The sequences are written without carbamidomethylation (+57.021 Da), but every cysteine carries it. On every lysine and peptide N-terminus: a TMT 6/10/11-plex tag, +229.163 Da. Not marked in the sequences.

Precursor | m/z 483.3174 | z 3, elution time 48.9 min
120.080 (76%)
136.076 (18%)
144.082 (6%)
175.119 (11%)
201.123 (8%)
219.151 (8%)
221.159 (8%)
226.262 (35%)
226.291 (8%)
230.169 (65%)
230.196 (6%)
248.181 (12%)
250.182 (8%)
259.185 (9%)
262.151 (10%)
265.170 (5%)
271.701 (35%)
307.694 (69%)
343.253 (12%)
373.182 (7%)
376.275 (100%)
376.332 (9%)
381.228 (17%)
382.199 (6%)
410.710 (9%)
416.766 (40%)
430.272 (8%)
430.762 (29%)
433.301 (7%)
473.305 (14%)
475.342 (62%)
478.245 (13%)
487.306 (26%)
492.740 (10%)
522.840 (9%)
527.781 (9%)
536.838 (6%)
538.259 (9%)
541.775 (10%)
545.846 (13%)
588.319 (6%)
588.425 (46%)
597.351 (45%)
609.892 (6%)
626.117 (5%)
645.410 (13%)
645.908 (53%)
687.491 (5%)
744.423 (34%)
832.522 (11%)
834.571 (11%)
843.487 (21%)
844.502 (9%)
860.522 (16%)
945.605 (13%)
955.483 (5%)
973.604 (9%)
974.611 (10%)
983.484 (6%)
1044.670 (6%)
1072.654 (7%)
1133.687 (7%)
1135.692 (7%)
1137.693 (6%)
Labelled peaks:
y1 376.275
y2 475.342
y3 588.425
y4 687.491
y5 834.571
b1 343.253
b2²⁺ 250.182
b3²⁺ 307.694
b4²⁺ 381.228
b5 860.522
b5²⁺ 430.762
b6 973.604
b6²⁺ 487.306
b7 1072.654
b7²⁺ 536.838
b3-NH3 597.351
b4-NH3 744.423
b5-NH3 843.487
a5 832.522
a6 945.605
a7 1044.670
Imm-F 120.080
whole tag 230.169
b6+i 974.611
Hits: {"LRDFVLVK": 0.99}
Modified residues: only the fixed ones
Calculated mass: 1446.9328 Da
Precursor error: -1.7 ppm
Explained intensity: 60%
Bond coverage: 7 of 7
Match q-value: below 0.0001
Taxon: Homo sapiens
Neutral mass: 1446.930 Da
Stretches of unproven order: none

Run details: Derived from Homo sapiens. Experimental condition: strain: SaOS-2; material: osteosarcoma cells; tmt mix: MST4 overexpression and empty vector control, three replicates each. The proteins had been digested by trypsin. How were the spectra acquired? On Orbitrap Fusion, using HCD.